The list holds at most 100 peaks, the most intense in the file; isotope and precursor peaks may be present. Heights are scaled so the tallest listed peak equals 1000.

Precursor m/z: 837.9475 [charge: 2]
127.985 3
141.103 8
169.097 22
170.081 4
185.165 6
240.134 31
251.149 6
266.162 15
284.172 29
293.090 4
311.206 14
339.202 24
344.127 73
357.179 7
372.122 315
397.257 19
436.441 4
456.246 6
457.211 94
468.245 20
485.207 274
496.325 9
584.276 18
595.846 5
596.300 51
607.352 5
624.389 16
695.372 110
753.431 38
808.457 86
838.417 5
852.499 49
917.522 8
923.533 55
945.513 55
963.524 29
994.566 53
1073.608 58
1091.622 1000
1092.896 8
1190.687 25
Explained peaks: y2+ +HK (284.172), y3+ +I (397.257), y4+ +V (496.325), y5+ +Q (624.389), y6+ +E (753.431), y7+ +V (852.499), y8+ +A (923.533), y9+ +A (994.566), y10+ +P (1091.622), y11+ +V (1190.687), y11++ (595.846), b3+ +C[Pyro-carbamidomethyl]DI (372.122), b4+ +L (485.207), b5+ +V (584.276), y2-H2O+ (266.162), y5-NH3+ (607.352), y10-H2O+ (1073.608), a3+ (344.127), a4+ (457.211), int(PA-CO) (141.103), int(PA) (169.097), int(PAA) (240.134), int(IH) (251.149), int(VPAA) (339.202), int(VEQ) (357.179), int(VEQV) (456.246), int(PAAVE) (468.245)
Peptide candidates:
#1 C[Pyro-carbamidomethyl]DILVPAAVEQVIHK, probability 0.70
#2 something else, probability 0.30
Neutral mass: 1673.880 Da

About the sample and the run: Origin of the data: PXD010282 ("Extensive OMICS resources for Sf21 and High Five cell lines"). The study covers Spodoptera frugiperda and Trichoplusia ni. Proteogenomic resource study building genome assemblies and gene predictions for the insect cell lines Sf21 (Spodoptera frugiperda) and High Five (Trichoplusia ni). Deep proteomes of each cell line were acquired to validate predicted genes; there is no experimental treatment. The digesting enzyme was trypsin. These are deconvoluted peaks, so an ion of higher charge, the precursor included, can appear at its 1+ m/z.